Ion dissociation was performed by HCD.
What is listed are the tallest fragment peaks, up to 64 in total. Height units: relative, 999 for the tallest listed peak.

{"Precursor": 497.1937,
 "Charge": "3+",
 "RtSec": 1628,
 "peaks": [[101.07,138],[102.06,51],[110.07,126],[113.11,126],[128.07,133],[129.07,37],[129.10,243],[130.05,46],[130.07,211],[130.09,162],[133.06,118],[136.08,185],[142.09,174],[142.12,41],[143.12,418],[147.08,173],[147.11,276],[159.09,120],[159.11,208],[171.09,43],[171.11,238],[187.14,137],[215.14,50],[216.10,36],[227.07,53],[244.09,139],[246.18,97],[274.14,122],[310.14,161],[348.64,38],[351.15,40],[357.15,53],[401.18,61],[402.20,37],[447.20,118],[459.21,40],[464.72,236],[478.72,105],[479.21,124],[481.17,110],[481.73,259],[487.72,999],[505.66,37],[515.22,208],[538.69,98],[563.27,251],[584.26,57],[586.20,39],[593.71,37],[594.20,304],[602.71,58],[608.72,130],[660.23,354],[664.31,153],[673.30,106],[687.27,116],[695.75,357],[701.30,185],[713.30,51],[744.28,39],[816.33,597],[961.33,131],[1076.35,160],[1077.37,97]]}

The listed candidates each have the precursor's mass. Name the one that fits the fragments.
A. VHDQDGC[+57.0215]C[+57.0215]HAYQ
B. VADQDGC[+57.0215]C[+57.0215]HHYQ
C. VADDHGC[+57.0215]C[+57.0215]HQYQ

B fits best. Matching the b and y ions to the spectrum gives 3 for A, 13 for B and 6 for C.

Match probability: 99%
Annotated peaks: [(147.08, "y1"), (310.14, "y2"), (447.20, "y3"), (584.26, "y4"), (744.28, "y5"), (961.33, "y7"), (481.17, "y7(2+)"), (1076.35, "y8"), (538.69, "y8(2+)"), (602.71, "y9(2+)"), (660.23, "y10(2+)"), (695.75, "y11(2+)"), (171.11, "b2"), (129.07, "y1-H2O"), (130.05, "y1-NH3"), (593.71, "y9-H2O(2+)"), (594.20, "y9-NH3(2+)"), (143.12, "a2"), (101.07, "Imm-Q"), (110.07, "Imm-H"), (136.08, "Imm-Y")]